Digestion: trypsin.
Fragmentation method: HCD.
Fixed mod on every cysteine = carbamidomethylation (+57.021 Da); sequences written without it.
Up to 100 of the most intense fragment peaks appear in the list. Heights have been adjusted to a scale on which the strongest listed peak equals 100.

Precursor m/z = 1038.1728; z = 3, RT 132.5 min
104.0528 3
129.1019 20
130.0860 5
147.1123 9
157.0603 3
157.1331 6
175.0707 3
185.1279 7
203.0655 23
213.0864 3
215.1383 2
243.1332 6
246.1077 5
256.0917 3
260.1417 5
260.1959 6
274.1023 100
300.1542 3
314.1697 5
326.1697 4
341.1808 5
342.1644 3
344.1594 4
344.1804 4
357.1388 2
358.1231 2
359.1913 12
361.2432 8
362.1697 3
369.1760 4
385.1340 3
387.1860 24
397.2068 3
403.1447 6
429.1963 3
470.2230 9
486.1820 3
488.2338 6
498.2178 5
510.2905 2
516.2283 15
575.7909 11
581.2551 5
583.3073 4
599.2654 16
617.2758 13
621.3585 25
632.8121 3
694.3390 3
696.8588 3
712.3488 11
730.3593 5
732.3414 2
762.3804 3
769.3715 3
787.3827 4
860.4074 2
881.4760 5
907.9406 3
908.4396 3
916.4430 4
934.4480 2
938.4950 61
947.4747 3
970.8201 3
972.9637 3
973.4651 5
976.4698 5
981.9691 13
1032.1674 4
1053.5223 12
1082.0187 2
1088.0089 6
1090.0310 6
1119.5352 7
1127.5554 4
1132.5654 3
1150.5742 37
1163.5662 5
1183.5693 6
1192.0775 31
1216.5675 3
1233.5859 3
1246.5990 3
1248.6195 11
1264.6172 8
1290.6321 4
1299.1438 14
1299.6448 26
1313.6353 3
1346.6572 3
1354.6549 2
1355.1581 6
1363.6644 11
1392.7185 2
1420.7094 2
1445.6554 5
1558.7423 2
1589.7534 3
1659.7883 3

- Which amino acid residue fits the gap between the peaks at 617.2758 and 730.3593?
  The separation is 113.0835, consistent with leucine or isoleucine (L/I) at residue mass 113.0841.

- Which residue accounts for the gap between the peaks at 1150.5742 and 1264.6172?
  The match is asparagine (N): gap 114.0430, residue mass 114.0429.

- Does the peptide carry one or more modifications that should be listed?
  Yes. On the peptide: deamidation on N19.

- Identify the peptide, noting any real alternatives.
  SDALETLGFLNHYQMKNPN(deam)GPYPYTLK - 99%

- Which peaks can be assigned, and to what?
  [(147.11, "y1"), (260.20, "y2"), (361.24, "y3"), (621.36, "y5"), (881.48, "y7"), (938.50, "y8"), (1053.52, "y9"), (1150.57, "y10"), (575.79, "y10(2+)"), (1264.62, "y11"), (632.81, "y11(2+)"), (1392.72, "y12"), (696.86, "y12(2+)"), (762.38, "y13(2+)"), (907.94, "y15(2+)"), (976.47, "y16(2+)"), (1090.03, "y18(2+)"), (1163.57, "y19(2+)"), (1192.08, "y20(2+)"), (1248.62, "y21(2+)"), (1299.14, "y22(2+)"), (1363.66, "y23(2+)"), (970.82, "y25(3+)"), (203.07, "b2"), (274.10, "b3"), (387.19, "b4"), (516.23, "b5"), (617.28, "b6"), (730.36, "b7"), (787.38, "b8"), (934.45, "b9"), (1589.75, "b14"), (981.97, "b17(2+)"), (1088.01, "b19(2+)"), (129.10, "y1-H2O"), (130.09, "y1-NH3"), (1132.57, "y10-H2O"), (1183.57, "y20-NH3(2+)"), (1290.63, "y22-NH3(2+)"), (1354.65, "y23-H2O(2+)"), (1355.16, "y23-NH3(2+)"), (256.09, "b3-H2O"), (369.18, "b4-H2O"), (498.22, "b5-H2O"), (599.27, "b6-H2O"), (712.35, "b7-H2O"), (769.37, "b8-H2O"), (916.44, "b9-H2O"), (972.96, "b17-H2O(2+)"), (973.47, "b17-NH3(2+)"), (175.07, "a2"), (246.11, "a3"), (359.19, "a4"), (488.23, "a5"), (1032.17, "precursor-H2O(3+)"), (157.13, "int(AL-CO)"), (185.13, "int(AL)"), (213.09, "int(PN(deam))"), (215.14, "int(TL)"), (243.13, "int(LE)"), (260.14, "int(MK)"), (300.15, "int(DAL)"), (314.17, "int(ALE)"), (326.17, "int(LET-H2O)"), (344.16, "int(PYT-H2O)"), (344.18, "int(LET)"), (362.17, "int(PYT)"), (429.20, "int(DALE)"), (104.05, "imm. M"), (908.44, "y15(2+) iso1"), (1299.64, "y22(2+) iso1")]